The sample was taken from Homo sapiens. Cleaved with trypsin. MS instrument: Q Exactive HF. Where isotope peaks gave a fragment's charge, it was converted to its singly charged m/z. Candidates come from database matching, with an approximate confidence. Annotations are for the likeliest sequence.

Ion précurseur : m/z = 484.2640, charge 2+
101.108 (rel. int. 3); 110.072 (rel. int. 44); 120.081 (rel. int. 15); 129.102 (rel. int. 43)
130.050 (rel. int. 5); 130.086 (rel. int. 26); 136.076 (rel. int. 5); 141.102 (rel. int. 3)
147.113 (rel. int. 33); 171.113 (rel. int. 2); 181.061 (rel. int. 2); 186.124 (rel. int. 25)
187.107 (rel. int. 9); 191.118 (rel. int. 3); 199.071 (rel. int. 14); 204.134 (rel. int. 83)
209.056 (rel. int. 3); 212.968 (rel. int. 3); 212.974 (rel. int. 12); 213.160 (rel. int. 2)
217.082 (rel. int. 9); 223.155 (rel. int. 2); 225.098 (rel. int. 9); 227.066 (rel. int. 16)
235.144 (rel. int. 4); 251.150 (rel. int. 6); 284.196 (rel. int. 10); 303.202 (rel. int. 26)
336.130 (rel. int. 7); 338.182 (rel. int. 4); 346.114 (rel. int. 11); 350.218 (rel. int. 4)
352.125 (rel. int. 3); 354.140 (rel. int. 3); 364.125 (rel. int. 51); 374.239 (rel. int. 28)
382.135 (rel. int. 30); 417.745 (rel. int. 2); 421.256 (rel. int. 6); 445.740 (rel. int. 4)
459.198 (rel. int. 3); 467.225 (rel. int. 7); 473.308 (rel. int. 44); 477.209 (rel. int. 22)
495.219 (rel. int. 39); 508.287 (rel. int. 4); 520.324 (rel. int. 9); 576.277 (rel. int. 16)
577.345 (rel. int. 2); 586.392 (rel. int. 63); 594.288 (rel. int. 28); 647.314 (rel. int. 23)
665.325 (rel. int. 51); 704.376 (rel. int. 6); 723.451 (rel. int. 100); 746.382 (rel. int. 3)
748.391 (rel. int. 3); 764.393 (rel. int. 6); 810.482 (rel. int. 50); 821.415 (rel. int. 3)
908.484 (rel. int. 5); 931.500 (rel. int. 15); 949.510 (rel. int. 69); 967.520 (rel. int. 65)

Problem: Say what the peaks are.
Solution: 147.113 [y1 +K] | 374.239 [y3 +VQ] | 473.308 [y4 +V] | 586.392 [y5 +I] | 723.451 [y6 +H] | 130.050 [b1 +(ac)-S] | 382.135 [b3 +DH] | 495.219 [b4 +I] | 594.288 [b5 +V] | 821.415 [b7 +VQ] | 129.102 [y1-H2O] | 130.086 [y1-NH3] | 227.066 [b2-H2O] | 364.125 [b3-H2O] | 477.209 [b4-H2O] | 576.277 [b5-H2O] | 217.082 [a2] | 354.140 [a3] | 467.225 [a4] | 967.520 [precursor] | 213.160 [internal IV] | 223.155 [internal HI-CO] | 251.150 [internal HI] | 350.218 [internal HIV] | 101.108 [Imm-K] | 110.072 [Imm-H]

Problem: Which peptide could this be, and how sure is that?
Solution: (ac)-SDHIVVQK (fairly high, 85%)

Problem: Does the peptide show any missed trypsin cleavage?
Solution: No missed cleavages.

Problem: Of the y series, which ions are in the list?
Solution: y1, y3, y4, y5 and y6.

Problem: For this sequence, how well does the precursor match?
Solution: theoretical_mz=484.2640; error=0.0 ppm.